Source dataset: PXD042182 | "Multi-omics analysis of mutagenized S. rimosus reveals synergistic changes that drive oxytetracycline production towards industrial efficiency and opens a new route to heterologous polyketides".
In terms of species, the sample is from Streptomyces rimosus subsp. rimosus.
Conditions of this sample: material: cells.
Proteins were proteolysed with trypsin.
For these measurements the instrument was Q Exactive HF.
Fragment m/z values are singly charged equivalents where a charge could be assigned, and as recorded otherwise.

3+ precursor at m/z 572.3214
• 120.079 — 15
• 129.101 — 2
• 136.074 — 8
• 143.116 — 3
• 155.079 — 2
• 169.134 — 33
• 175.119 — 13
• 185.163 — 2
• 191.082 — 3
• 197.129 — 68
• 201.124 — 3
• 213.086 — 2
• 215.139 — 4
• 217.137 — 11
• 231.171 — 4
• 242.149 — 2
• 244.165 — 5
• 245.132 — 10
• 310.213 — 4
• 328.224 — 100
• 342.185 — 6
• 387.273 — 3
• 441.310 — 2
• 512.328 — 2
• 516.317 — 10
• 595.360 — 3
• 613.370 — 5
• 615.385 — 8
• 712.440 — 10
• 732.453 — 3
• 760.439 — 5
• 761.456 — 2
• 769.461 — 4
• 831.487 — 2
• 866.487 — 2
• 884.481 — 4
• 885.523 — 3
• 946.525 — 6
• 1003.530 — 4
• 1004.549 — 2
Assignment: IRLETFADGPVELVR (very high)
Chemical formula: C77H127N21O23
Calculated mass: 1713.9414 Da
Precursor mass error: +0.6 ppm
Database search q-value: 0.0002
Source protein: Pyruvate kinase (pyk1, A0ABY3YYB1)
Location: 72-86
Neutral mass: 1713.942 Da
Stretches of unproven order: I1-E4, L13-V14
Assignments: y1 175.12 | y3 387.27 | y4 516.32 | y5 615.39 | y6 712.44 | y7 769.46 | y8 884.48 | b4 512.33 | b5 613.37 | b6 760.44 | b9 1003.53 | y8-H2O 866.49 | b5-H2O 595.36 | Imm-F 120.08